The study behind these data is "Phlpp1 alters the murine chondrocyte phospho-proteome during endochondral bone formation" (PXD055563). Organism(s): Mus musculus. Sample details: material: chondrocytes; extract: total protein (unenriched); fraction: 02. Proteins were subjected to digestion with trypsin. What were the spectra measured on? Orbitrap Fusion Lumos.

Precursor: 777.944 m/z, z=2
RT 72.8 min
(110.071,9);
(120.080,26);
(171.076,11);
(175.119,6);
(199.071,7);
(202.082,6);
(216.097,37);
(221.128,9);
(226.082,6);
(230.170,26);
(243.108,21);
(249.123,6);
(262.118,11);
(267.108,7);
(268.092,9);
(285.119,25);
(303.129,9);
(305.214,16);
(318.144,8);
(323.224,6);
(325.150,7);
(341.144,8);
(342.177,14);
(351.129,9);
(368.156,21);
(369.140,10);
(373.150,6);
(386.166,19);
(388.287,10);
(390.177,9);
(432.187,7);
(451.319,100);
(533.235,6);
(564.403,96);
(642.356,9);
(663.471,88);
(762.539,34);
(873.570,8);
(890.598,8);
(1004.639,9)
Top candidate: TNSTFNQVVLK[TMTpro]
Estimated confidence: very strong, 99%
Next best: none found
Share of listed intensity explained: 76%
Backbone bonds with an ion: 8 of 10
Order not shown by the fragments: T1-N2, T4-F5
Peaks accounted for: {"120.080": "immonium F", "199.071": "b_2-17", "202.082": "NS internal", "216.097": "b_2", "221.128": "TF-28 internal", "243.108": "NQ internal", "249.123": "TF internal", "262.118": "FN internal", "285.119": "b_3-18", "303.129": "b_3", "305.214": "cleaved tag", "342.177": "NQV internal", "386.166": "b_4-18", "390.177": "FNQ internal", "451.319": "y_1", "533.235": "b_5-18", "564.403": "y_2", "663.471": "y_3", "762.539": "y_4", "873.570": "y_5-17", "890.598": "y_5", "1004.639": "y_6"}